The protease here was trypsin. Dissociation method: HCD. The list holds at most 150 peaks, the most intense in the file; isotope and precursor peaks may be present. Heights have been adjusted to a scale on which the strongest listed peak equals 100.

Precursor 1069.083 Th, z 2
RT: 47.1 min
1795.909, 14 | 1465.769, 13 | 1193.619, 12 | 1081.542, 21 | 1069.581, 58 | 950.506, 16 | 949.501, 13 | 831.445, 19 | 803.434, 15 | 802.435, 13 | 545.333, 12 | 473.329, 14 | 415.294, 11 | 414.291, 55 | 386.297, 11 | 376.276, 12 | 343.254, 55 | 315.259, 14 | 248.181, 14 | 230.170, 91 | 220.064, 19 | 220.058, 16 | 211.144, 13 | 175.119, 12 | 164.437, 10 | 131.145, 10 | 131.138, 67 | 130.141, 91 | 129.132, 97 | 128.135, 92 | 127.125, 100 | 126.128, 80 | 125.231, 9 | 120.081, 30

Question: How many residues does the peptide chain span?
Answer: Residue count: 17.

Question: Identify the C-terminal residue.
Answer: R = arginine.

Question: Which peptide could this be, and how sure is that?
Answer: [+229.1629]-LAMQEFMILPVGAANFR (almost certain)

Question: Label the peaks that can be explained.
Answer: y1 175.119 | y8 831.445 | b1 343.254 | b2 414.291 | b3 545.333 | b5 802.435 | b6 949.501 | b8 1193.619 | a1 315.259 | a2 386.297 | internal-LP 211.144 | immonium F 120.081 | intact tag 230.170 | reporter ion 126.128 | reporter ion 127.125 | reporter ion 128.135 | reporter ion 129.132 | reporter ion 130.141 | reporter ion 131.138 | reporter ion 131.145 | b2 isotope 415.294

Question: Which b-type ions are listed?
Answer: b1, b2, b3, b5, b6 and b8.

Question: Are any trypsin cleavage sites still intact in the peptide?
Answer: No missed cleavages.